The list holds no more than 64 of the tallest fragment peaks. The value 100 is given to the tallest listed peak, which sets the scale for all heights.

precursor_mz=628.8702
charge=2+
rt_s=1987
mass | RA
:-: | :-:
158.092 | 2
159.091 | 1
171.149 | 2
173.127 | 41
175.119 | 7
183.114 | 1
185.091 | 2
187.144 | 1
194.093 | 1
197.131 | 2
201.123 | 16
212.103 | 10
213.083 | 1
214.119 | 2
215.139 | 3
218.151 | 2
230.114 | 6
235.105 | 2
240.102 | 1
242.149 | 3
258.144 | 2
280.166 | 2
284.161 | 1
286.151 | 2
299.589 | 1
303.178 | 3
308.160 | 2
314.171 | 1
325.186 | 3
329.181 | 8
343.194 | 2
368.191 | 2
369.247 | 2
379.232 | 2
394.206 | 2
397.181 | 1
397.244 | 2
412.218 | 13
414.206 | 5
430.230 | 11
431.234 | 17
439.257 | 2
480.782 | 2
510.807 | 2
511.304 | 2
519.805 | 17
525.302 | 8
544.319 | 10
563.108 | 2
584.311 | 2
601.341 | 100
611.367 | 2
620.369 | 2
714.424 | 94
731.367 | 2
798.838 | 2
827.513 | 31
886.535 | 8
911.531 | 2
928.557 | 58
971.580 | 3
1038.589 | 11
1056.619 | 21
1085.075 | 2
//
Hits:
1. SLQTLLGIQQR	99%
Formula: C54H97N17O17
Observed mass: 1255.726 Da
Peptide ends: one end was not made by the enzyme
Order not shown by the fragments: S1-L2
Assignments:
601.34 → y5
714.42 → y6
928.56 → y8
173.13 → a2
827.51 → y7
1056.62 → y9
431.23 → y3
519.81 → y9-H2O++
201.12 → b2
412.22 → b4-H2O
430.23 → b4
544.32 → y4
212.10 → internal-QT-H2O
329.18 → b3
525.30 → b5-H2O
175.12 → y1
230.11 → internal-QT
414.21 → y3-NH3
242.15 → internal-LQ
215.14 → internal-TL
303.18 → y2
911.53 → y8-NH3
286.15 → y2-NH3
584.31 → y5-NH3
158.09 → y1-NH3
187.14 → internal-TL-CO
183.11 → b2-H2O

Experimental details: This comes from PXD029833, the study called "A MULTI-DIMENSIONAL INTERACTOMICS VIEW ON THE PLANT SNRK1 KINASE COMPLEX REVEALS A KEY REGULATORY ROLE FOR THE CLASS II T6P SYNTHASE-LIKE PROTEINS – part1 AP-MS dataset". Organism: Arabidopsis thaliana. GSrhino tag affinity purification on IgG magnetic beads from total protein extracts (some with DSP cross-linking or digitonin, or TAP), on-bead or in-solution Trypsin/Lys-C digestion, label-free LC-MS/MS on LTQ Orbitrap Velos or Q Exactive. The peptides come from proteins digested with trypsin.